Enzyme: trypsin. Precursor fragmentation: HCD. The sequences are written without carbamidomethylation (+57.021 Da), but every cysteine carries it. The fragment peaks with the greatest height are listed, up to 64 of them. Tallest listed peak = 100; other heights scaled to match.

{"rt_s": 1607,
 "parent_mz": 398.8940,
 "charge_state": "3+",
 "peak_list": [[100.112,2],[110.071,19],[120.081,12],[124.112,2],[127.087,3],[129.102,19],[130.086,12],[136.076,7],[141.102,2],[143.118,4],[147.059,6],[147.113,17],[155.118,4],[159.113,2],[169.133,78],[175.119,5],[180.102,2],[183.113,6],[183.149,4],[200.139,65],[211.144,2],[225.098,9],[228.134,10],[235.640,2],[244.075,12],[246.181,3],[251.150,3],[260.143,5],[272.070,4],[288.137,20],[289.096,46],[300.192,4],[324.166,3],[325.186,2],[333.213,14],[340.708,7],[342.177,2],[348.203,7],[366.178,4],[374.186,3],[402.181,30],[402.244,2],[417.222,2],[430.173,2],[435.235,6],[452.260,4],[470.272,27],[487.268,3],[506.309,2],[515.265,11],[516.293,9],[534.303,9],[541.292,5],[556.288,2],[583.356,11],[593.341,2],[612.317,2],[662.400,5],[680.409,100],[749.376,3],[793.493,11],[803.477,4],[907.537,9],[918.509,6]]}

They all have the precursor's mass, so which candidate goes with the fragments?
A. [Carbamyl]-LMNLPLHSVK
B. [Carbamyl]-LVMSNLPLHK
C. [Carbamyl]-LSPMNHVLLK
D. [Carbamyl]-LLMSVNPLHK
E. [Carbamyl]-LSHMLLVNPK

A

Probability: 99%
Explained peaks: immonium H (110.071), a1 (129.102), y1-NH3 (130.086), y1 (147.113), int LP-CO (183.149), int NL-CO (200.139), int LP (211.144), int HS (225.098), int NL (228.134), y4++ (235.640), y2 (246.181), int LH (251.150), a2 (260.143), b2 (288.137), int HSV (324.166), int NLP (325.186), y3 (333.213), y6++ (340.708), int PLH (348.203), a3 (374.186), b3 (402.181), int PLHS (435.235), y4-H2O (452.260), y4 (470.272), a4 (487.268), b4 (515.265), int PLHSV (534.303), y5 (583.356), b5 (612.317), y6-H2O (662.400), y6 (680.409), y7 (793.493), y8 (907.537)